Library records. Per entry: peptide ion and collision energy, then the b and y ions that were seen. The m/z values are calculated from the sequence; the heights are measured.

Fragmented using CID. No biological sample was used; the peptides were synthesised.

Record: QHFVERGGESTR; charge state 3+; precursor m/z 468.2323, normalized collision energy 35
<peaks>
138.587[0.01] [y2(2+)]
175.119[0.01] [y1]
207.100[0.01] [b3(2+)]
246.624[0.01] [y4(2+)]
256.634[0.01] [b4(2+)]
266.125[0.03] [b2]
276.167[0.01] [y2]
363.199[0.04] [y3]
381.696[0.11] [y7(2+)]
399.206[0.01] [b6(2+)]
413.193[0.01] [b3]
427.717[0.01] [b7(2+)]
446.218[0.50] [y8(2+)]
456.228[0.51] [b8(2+)]
492.241[0.01] [y4]
495.752[0.48] [y9(2+)]
512.262[0.05] [b4]
520.749[0.01] [b9(2+)]
549.263[0.01] [y5]
564.265[0.01] [b10(2+)]
569.286[1.00] [y10(2+)]
606.284[0.06] [y6]
614.789[0.01] [b11(2+)]
641.304[0.01] [b5]
762.385[0.01] [y7]
990.496[0.01] [y9]
1040.491[0.01] [b9]
</peaks>

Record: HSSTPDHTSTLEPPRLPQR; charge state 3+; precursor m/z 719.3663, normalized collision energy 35
<peaks>
207.093[0.02] [b4(2+)]
225.098[0.09] [b2]
255.619[0.01] [b5(2+)]
257.161[0.01] [y4(2+)]
303.178[0.01] [y2]
312.130[0.02] [b3]
313.132[0.02] [b6(2+)]
335.211[0.01] [y5(2+)]
400.230[0.04] [y3]
413.178[0.05] [b4]
432.186[0.79] [b8(2+)]
432.264[0.79] [y7(2+)]
496.785[0.03] [y8(2+)]
513.314[0.06] [y4]
526.226[0.03] [b10(2+)]
553.327[0.02] [y9(2+)]
582.768[0.07] [b11(2+)]
625.258[0.15] [b6]
647.289[0.11] [b12(2+)]
647.367[0.11] [y11(2+)]
669.415[0.04] [y5]
695.815[0.11] [b13(2+)]
697.891[0.25] [y12(2+)]
744.342[0.01] [b14(2+)]
762.317[0.02] [b7]
766.421[0.70] [y13(2+)]
766.468[0.70] [y6]
822.392[0.03] [b15(2+)]
823.934[0.03] [y14(2+)]
863.364[0.19] [b8]
863.521[0.19] [y7]
872.460[0.66] [y15(2+)]
922.984[0.34] [y16(2+)]
927.461[0.03] [b17(2+)]
966.500[1.00] [y17(2+)]
992.564[0.06] [y8]
1010.016[0.58] [y18(2+)]
1051.444[0.03] [b10]
1105.648[0.01] [y9]
1164.528[0.02] [b11]
1206.695[0.01] [y10]
1293.571[0.10] [b12]
1293.727[0.10] [y11]
1390.623[0.01] [b13]
</peaks>

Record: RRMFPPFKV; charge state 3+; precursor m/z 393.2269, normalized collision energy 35
<peaks>
118.086[0.05] [y1]
157.108[0.23] [b2(2+)]
197.128[0.18] [y3(2+)]
222.629[0.02] [b3(2+)]
245.655[0.08] [y4(2+)]
246.181[0.07] [y2]
294.181[0.10] [y5(2+)]
296.163[0.08] [b4(2+)]
313.210[0.04] [b2]
393.216[0.02] [b6(2+)]
393.250[0.02] [y3]
433.236[0.01] [y7(2+)]
444.250[0.02] [b3]
466.750[1.00] [b7(2+)]
490.302[0.03] [y4]
511.286[0.45] [y8(2+)]
530.797[0.51] [b8(2+)]
587.355[0.03] [y5]
591.318[0.01] [b4]
688.371[0.01] [b5]
785.424[0.01] [b6]
865.464[0.01] [y7]
932.492[0.01] [b7]
</peaks>

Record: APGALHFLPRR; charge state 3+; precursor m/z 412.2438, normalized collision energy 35
<peaks>
166.114[0.01] [y2(2+)]
169.097[0.10] [b2]
175.119[0.02] [y1]
214.640[0.01] [y3(2+)]
226.119[0.03] [b3]
271.182[0.01] [y4(2+)]
274.153[0.01] [b6(2+)]
297.156[0.03] [b4]
331.220[0.01] [y2]
344.716[0.03] [y5(2+)]
347.687[0.01] [b7(2+)]
404.229[0.08] [b8(2+)]
428.273[0.05] [y3]
469.788[0.16] [y7(2+)]
505.306[0.22] [y8(2+)]
530.806[0.01] [b10(2+)]
533.817[1.00] [y9(2+)]
541.357[0.02] [y4]
547.299[0.02] [b6]
582.343[0.35] [y10(2+)]
688.425[0.01] [y5]
694.367[0.01] [b7]
807.451[0.01] [b8]
</peaks>

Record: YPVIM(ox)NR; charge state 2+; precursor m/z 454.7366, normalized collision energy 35
<peaks>
175.119[0.01] [y1]
261.123[0.17] [b2]
275.144[0.01] [y4(2+)]
289.162[0.03] [y2]
324.679[0.09] [y5(2+)]
360.192[0.10] [b3]
373.205[1.00] [y6(2+)]
436.197[0.17] [y3]
473.276[0.04] [b4]
549.281[0.33] [y4]
620.311[0.02] [b5]
648.350[0.53] [y5]
734.354[0.01] [b6]
745.403[0.12] [y6]
</peaks>

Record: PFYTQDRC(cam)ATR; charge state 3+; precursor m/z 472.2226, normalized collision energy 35
<peaks>
174.106[0.01] [y3(2+)]
175.119[0.01] [y1]
245.128[0.07] [b2]
254.121[0.01] [y4(2+)]
276.167[0.01] [y2]
332.171[0.05] [y5(2+)]
347.204[0.01] [y3]
389.685[0.01] [y6(2+)]
408.192[0.02] [b3]
453.714[0.03] [y7(2+)]
454.717[0.02] [b7(2+)]
504.238[0.12] [y8(2+)]
507.234[0.01] [y4]
509.239[0.01] [b4]
534.732[0.01] [b8(2+)]
570.251[0.01] [b9(2+)]
585.770[1.00] [y9(2+)]
620.774[0.01] [b10(2+)]
637.298[0.01] [b5]
659.304[0.31] [y10(2+)]
663.336[0.01] [y5]
752.325[0.01] [b6]
778.362[0.01] [y6]
908.426[0.01] [b7]
1068.457[0.01] [b8]
1139.494[0.01] [b9]
</peaks>

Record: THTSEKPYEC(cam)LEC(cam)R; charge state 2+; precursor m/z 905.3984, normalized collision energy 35
<peaks>
335.150[0.07] [y2]
340.162[0.07] [b3]
391.196[0.01] [b7(2+)]
427.194[0.01] [b4]
464.192[0.02] [y3]
515.210[0.01] [y7(2+)]
556.236[0.11] [b5]
577.276[0.02] [y4]
627.784[0.01] [y9(2+)]
684.331[0.13] [b6]
735.821[0.03] [y11(2+)]
737.307[0.12] [y5]
738.327[0.02] [b12(2+)]
781.384[0.01] [b7]
786.345[0.18] [y12(2+)]
818.343[0.01] [b13(2+)]
854.875[0.03] [y13(2+)]
866.349[0.04] [y6]
944.447[0.02] [b8]
1029.413[0.04] [y7]
1073.490[0.07] [b9]
1126.466[1.00] [y8]
1233.521[0.02] [b10]
1254.561[0.21] [y9]
1346.604[0.01] [b11]
1383.603[0.04] [y10]
1470.635[0.13] [y11]
1475.647[0.07] [b12]
1571.683[0.11] [y12]
1635.678[0.02] [b13]
</peaks>

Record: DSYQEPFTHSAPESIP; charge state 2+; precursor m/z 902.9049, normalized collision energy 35
<peaks>
316.187[0.01] [y3]
366.130[0.01] [b3]
419.209[0.01] [y8(2+)]
445.229[0.01] [y4]
542.282[0.05] [y5]
543.267[0.01] [y10(2+)]
553.233[0.01] [b9(2+)]
613.319[0.01] [y6]
623.231[0.02] [b5]
656.314[0.01] [y12(2+)]
680.794[0.01] [b12(2+)]
700.351[0.01] [y7]
720.284[0.01] [b6]
720.344[0.01] [y13(2+)]
745.315[0.06] [b13(2+)]
788.831[0.12] [b14(2+)]
837.410[0.08] [y8]
845.373[1.00] [b15(2+)]
845.391[1.00] [y15(2+)]
867.352[0.03] [b7]
938.458[0.01] [y9]
968.400[0.01] [b8]
1085.526[0.01] [y10]
1105.458[0.01] [b9]
1182.579[0.02] [y11]
1192.491[0.01] [b10]
1263.528[0.15] [b11]
1311.622[0.01] [y12]
1360.580[0.01] [b12]
1439.680[0.01] [y13]
1489.623[0.01] [b13]
1576.655[0.01] [b14]
1602.743[0.01] [y14]
1689.739[0.01] [b15]
1689.776[0.01] [y15]
</peaks>

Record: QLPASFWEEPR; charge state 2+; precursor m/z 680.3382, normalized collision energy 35
<peaks>
242.150[0.13] [b2]
272.172[0.18] [y2]
339.203[0.01] [b3]
401.214[0.13] [y3]
410.240[0.01] [b4]
432.206[0.01] [y6(2+)]
497.272[0.03] [b5]
511.241[0.01] [y8(2+)]
530.257[0.15] [y4]
559.767[1.00] [y9(2+)]
616.309[0.05] [y10(2+)]
644.340[0.05] [b6]
716.336[0.38] [y5]
830.420[0.03] [b7]
863.405[0.16] [y6]
950.437[0.14] [y7]
959.462[0.04] [b8]
1021.474[0.03] [y8]
1088.505[0.06] [b9]
1118.526[0.96] [y9]
1185.557[0.02] [b10]
1231.611[0.01] [y10]
</peaks>